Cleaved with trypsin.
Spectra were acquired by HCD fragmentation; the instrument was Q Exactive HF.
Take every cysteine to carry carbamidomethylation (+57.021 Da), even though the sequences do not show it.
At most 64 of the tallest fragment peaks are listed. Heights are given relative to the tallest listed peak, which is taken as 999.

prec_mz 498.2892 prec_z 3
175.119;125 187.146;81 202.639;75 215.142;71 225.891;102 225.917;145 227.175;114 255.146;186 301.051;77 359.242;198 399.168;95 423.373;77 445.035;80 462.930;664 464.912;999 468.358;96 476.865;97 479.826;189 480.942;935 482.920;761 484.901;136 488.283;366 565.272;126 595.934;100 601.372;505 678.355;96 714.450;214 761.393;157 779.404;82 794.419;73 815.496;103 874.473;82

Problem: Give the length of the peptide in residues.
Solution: Residue count: 13.

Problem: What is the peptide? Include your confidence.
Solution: {"EHQGLLTLLEIAR": 0.99}

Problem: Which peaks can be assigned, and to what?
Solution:
m/z 175.119: y1+
m/z 359.242: y3+
m/z 488.283: y4+
m/z 565.272: b5+
m/z 601.372: y5+
m/z 678.355: b6+
m/z 714.450: y6+
m/z 761.393: b7-H2O+
m/z 779.404: b7+
m/z 815.496: y7+
m/z 874.473: b8-H2O+